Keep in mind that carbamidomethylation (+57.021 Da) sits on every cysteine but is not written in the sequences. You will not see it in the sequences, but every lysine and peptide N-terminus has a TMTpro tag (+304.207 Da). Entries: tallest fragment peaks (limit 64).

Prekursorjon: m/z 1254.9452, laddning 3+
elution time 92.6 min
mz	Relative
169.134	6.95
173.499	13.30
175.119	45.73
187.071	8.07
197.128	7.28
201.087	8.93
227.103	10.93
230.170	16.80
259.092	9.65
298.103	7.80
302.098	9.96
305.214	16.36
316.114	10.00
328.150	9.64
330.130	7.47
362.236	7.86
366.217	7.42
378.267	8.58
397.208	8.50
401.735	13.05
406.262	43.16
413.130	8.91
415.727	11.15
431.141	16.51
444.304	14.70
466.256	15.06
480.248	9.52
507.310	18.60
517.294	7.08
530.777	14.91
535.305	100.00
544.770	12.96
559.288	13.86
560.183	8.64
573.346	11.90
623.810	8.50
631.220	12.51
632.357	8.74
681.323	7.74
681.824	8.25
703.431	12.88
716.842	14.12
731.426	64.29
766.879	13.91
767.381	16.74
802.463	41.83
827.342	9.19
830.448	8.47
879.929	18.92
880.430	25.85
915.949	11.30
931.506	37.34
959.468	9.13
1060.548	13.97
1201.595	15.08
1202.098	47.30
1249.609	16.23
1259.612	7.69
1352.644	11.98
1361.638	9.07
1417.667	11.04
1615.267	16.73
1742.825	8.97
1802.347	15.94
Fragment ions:
m/z 175.119: y1
m/z 444.304: y3
m/z 573.346: y4
m/z 830.448: y6
m/z 415.727: y6^2+
m/z 480.248: y7^2+
m/z 544.770: y8^2+
m/z 766.879: y12^2+
m/z 879.929: y14^2+
m/z 1201.595: y21^2+
m/z 406.262: b1
m/z 535.305: b2
m/z 632.357: b3
m/z 731.426: b4
m/z 802.463: b5
m/z 931.506: b6
m/z 1060.548: b7
m/z 1361.638: b10
m/z 517.294: b2-18
m/z 378.267: a1
m/z 507.310: a2
m/z 703.431: a4
m/z 169.134: int PV-28
m/z 187.071: int EG
m/z 197.128: int PV
m/z 201.087: int AE
m/z 227.103: int EP
m/z 259.092: int EE
m/z 298.103: int EEG-18
m/z 302.098: int GED
m/z 316.114: int EEG
m/z 328.150: int PET
m/z 330.130: int AEE
m/z 397.208: int EPVA
m/z 431.141: int EGED
m/z 305.214: intact tag
m/z 767.381: y12^2+ M+1
m/z 880.430: y14^2+ M+1
Peptide call: TEPVAEEGEDAVAMLSAPETLTEEEQEELRR
Assignment confidence: high
Mods: only the fixed ones | Chemical formula: C151[13C]7H257N39[15N]2O62S | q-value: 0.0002 | Order not fixed by the main ion series: G8-D10, A11-A17, P18-E19, T20-E23, Q26-E27, L29-R30

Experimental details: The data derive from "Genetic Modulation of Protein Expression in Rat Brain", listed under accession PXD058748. The sample analysed here came from Rattus norvegicus. Sample conditions: material: whole brain. Digestion enzyme: trypsin. For these measurements the instrument was Orbitrap Fusion and fragmentation was done by HCD.